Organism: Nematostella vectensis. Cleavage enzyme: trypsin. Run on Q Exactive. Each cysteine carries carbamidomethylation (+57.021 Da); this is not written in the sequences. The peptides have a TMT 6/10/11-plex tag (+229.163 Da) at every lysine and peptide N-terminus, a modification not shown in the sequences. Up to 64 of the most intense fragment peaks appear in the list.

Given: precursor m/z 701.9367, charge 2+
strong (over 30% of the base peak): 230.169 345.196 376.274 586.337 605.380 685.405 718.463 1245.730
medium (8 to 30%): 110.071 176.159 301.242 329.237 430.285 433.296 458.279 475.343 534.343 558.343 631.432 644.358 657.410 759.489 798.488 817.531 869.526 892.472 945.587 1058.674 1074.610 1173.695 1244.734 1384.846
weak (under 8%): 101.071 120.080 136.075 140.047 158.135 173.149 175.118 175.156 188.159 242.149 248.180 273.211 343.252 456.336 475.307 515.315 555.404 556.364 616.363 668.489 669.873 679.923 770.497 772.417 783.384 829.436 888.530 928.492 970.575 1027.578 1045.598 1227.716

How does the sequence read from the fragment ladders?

A precursor at m/z 701.9367 with charge 2+ means a neutral mass of 1401.859 Da.

y fragments, read from the C-terminus, starting with one water and one proton (19.018):
y1 376.274: +357.256 = K(+229.16)
y2 433.296: +57.022 = G
y3 534.343: +101.047 = T
y4 605.380: +71.037 = A
y5 718.463: +113.083 = L/I
y6 817.531: +99.068 = V
y7 945.587: +128.056 = Q
y8 1058.674: +113.087 = L/I
Step from the final y ion to the whole peptide (MH+): 344.19 = D with the terminal +229.16

The b-ion series, read from the N-terminus, with a start of 1.007 (one proton):
b1 345.196: +344.189 = D with the terminal +229.16
b2 458.279: +113.083 = L/I
b3 586.337: +128.058 = Q
b4 685.405: +99.068 = V
b5 798.488: +113.083 = L/I
b6 869.526: +71.038 = A
b7 970.575: +101.049 = T
Gap between the last b ion and the whole peptide (MH+, less water): 414.28 = a mass that would fit G + K(+229.16)

The matching sequence is DLQVLATGK, which has a calculated mass of 1401.860 Da. The mass differences alone cannot distinguish L from I.

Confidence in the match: 0.99
Annotation: intact tag (230.17), b3 (586.34), b1 (345.20), y5 (718.46), b4 (685.41), y1 (376.27), y4 (605.38), b5 (798.49), y3 (534.34), b2 (458.28), y2 (433.30), y6 (817.53), b6 (869.53), y8 (1058.67), a4 (657.41), y7 (945.59), a2 (430.29), a3 (558.34), b7 (970.58), a5 (770.50), int. LQ (242.15), imm Q (101.07)